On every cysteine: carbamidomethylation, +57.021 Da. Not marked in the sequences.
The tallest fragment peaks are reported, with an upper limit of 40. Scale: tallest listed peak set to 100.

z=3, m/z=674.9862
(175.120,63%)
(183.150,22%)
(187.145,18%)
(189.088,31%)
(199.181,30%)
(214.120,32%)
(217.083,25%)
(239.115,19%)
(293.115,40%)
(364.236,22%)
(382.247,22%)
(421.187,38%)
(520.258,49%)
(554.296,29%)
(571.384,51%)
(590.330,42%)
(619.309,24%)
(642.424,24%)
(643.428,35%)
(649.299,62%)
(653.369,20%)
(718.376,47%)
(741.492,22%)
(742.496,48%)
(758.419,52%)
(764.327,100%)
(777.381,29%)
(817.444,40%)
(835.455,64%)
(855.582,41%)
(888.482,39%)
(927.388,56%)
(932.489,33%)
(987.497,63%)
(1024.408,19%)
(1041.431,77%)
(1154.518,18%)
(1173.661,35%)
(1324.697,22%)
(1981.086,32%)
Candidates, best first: {"SEPIK[Carbamyl]GDVLNYDEVMDR": "90%"}
Modified residues: carbamylation on K5
Chemical formula: C85H135N23O32S
Monoisotopic mass: 2021.9364 Da
Cleavages seen: 9 of 16
Observed mass: 2021.937 Da
Stretches of unproven order: S1-E2, P3-V8, M15-D16
Fragment ions:
(175.120,63%) (y1+)
(183.150,22%) (?)
(187.145,18%) (?)
(189.088,31%) (a2+)
(199.181,30%) (?)
(214.120,32%) (?)
(217.083,25%) (b2+)
(239.115,19%) (?)
(293.115,40%) (?)
(364.236,22%) (?)
(382.247,22%) (PIK[Carbamyl] internal)
(421.187,38%) (y3+)
(520.258,49%) (y4+)
(554.296,29%) (PIK[Carbamyl]GD internal)
(571.384,51%) (?)
(590.330,42%) (?)
(619.309,24%) (?)
(642.424,24%) (?)
(643.428,35%) (?)
(649.299,62%) (y5+)
(653.369,20%) (?)
(718.376,47%) (?)
(741.492,22%) (?)
(742.496,48%) (?)
(758.419,52%) (?)
(764.327,100%) (y6+)
(777.381,29%) (?)
(817.444,40%) (?)
(835.455,64%) (?)
(855.582,41%) (?)
(888.482,39%) (?)
(927.388,56%) (y7+)
(932.489,33%) (?)
(987.497,63%) (?)
(1024.408,19%) (y8-NH3+)
(1041.431,77%) (y8+)
(1154.518,18%) (y9+)
(1173.661,35%) (?)
(1324.697,22%) (?)
(1981.086,32%) (?)

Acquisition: Source species: Enterobacter cloacae. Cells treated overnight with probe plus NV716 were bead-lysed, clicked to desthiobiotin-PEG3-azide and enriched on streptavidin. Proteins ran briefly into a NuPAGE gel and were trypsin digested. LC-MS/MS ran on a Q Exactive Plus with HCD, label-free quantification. Sample conditions: strain: ATCC 23355; material: cell lysate; extract: streptavidin enrichment of click-labelled proteins. The peptides result from digestion with trypsin. Instrument = Q Exactive Plus. Note that fragments of known charge are reported as if singly charged.